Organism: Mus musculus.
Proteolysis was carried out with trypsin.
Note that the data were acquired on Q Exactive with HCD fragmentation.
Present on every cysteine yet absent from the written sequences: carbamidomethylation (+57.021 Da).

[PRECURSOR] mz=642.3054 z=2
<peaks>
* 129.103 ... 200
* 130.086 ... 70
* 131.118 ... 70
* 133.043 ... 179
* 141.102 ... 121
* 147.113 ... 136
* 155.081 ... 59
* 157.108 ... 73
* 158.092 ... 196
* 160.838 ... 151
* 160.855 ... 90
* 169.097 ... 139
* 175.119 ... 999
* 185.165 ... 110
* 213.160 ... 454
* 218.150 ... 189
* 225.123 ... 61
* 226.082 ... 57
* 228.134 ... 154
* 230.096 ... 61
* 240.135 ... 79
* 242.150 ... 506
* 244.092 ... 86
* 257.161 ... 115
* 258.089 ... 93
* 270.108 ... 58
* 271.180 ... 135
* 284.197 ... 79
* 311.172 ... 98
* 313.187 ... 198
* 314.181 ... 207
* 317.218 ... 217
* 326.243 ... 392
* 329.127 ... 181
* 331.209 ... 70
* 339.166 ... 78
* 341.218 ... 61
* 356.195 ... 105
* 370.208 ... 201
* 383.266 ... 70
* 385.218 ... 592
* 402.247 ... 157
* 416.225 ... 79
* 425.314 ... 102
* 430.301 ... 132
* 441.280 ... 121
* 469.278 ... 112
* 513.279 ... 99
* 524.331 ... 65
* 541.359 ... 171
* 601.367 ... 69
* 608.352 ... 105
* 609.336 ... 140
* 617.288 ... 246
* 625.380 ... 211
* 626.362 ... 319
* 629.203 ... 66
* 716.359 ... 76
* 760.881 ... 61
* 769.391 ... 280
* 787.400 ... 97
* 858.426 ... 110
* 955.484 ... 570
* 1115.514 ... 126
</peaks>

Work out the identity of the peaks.
175.119 -> y1 +R, 617.288 -> y5, 716.359 -> y6 +V, 787.400 -> y7 +A, 858.426 -> y8 +A, 955.484 -> y9 +P, 1115.514 -> y10 +C, 169.097 -> b2 +AP, 329.127 -> b3 +C, 157.108 -> y1-18, 158.092 -> y1-17, 769.391 -> y7-18, 141.102 -> a2, 240.135 -> int PAA, 242.150 -> int AAV, 133.043 -> immonium C(cam)

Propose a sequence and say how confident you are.
- APCPAAVPSEER | 0.99

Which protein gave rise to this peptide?
Phosphopantothenoylcysteine decarboxylase (Ppcdc, Q8BZB2), residues 5 to 16.

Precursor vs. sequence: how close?
theoretical_mz=642.3061; error=-1.0 ppm.

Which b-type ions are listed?
b2 and b3.